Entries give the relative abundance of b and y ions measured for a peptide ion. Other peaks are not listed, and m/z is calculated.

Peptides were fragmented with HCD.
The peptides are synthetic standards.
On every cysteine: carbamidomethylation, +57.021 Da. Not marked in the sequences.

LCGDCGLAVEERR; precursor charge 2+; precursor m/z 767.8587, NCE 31
productMz 175.119 | y 15.0 | label y1
productMz 274.122 | y 9.0 | label b2
productMz 331.143 | y 4.0 | label b3
productMz 331.220 | y 15.0 | label y2
productMz 446.170 | y 4.0 | label b4
productMz 460.263 | y 10.0 | label y3
productMz 465.262 | y 3.0 | label y8^2+
productMz 545.277 | y 100.0 | label y9^2+
productMz 589.305 | y 2.0 | label y4
productMz 602.791 | y 3.0 | label y10^2+
productMz 631.301 | y 9.0 | label y11^2+
productMz 663.223 | y 3.0 | label b6
productMz 688.374 | y 2.0 | label y5
productMz 711.317 | y 13.0 | label y12^2+
productMz 776.307 | y 3.0 | label b7
productMz 847.344 | y 2.0 | label b8
productMz 929.516 | y 2.0 | label y8
productMz 946.412 | y 1.0 | label b9
productMz 1075.455 | y 2.0 | label b10
productMz 1089.547 | y 2.0 | label y9
productMz 1204.497 | y 2.0 | label b11
productMz 1261.595 | y 2.0 | label y11
productMz 1360.598 | y 4.0 | label b12

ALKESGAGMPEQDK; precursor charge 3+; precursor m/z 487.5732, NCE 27
productMz 147.113 | y 3.0 | label y1
productMz 185.128 | y 1.0 | label b2
productMz 262.140 | y 2.0 | label y2
productMz 308.650 | y 53.0 | label y5^2+
productMz 329.182 | y 2.0 | label b7^2+
productMz 357.693 | y 1.0 | label b8^2+
productMz 374.171 | y 2.0 | label y6^2+
productMz 390.198 | y 6.0 | label y3
productMz 519.241 | y 6.0 | label y4
productMz 586.320 | y 4.0 | label b6
productMz 616.294 | y 100.0 | label y5
productMz 638.796 | y 4.0 | label y12^2+
productMz 657.357 | y 3.0 | label b7
productMz 714.378 | y 43.0 | label b8
productMz 747.334 | y 2.0 | label y6
productMz 804.356 | y 5.0 | label y7
productMz 845.419 | y 7.0 | label b9

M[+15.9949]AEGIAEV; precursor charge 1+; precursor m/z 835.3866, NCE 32
productMz 219.080 | y 95.0 | label b2
productMz 247.129 | y 5.0 | label y2
productMz 348.122 | y 79.0 | label b3
productMz 405.144 | y 100.0 | label b4
productMz 431.250 | y 1.0 | label y4
productMz 488.271 | y 2.0 | label y5
productMz 518.228 | y 36.0 | label b5
productMz 589.265 | y 18.0 | label b6
productMz 617.314 | y 2.0 | label y6
productMz 718.308 | y 8.0 | label b7

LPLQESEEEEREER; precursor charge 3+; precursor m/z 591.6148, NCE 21
productMz 175.119 | y 3.8 | label y1
productMz 211.144 | y 26.9 | label b2
productMz 295.156 | y 7.7 | label y4^2+
productMz 304.162 | y 23.1 | label y2
productMz 324.228 | y 11.5 | label b3
productMz 359.678 | y 23.1 | label y5^2+
productMz 424.199 | y 7.7 | label y6^2+
productMz 452.287 | y 7.7 | label b4
productMz 488.720 | y 11.5 | label y7^2+
productMz 581.329 | y 7.7 | label b5
productMz 596.757 | y 23.1 | label y9^2+
productMz 661.279 | y 42.3 | label y10^2+
productMz 725.308 | y 50.0 | label y11^2+
productMz 735.341 | y 34.6 | label b12^2+
productMz 781.850 | y 100.0 | label y12^2+
productMz 799.863 | y 7.7 | label b13^2+
productMz 830.376 | y 42.3 | label y13^2+
productMz 1055.489 | y 3.8 | label b9

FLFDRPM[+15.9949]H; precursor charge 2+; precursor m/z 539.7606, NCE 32
productMz 156.077 | y 20.0 | label y1
productMz 261.160 | y 23.0 | label b2
productMz 278.637 | y 1.0 | label y4^2+
productMz 400.165 | y 6.0 | label y3
productMz 409.684 | y 14.0 | label y6^2+
productMz 466.226 | y 20.0 | label y7^2+
productMz 556.266 | y 9.0 | label y4
productMz 671.293 | y 22.0 | label y5
productMz 679.356 | y 5.0 | label b5
productMz 818.361 | y 100.0 | label y6
productMz 923.444 | y 7.0 | label b7
productMz 931.445 | y 15.0 | label y7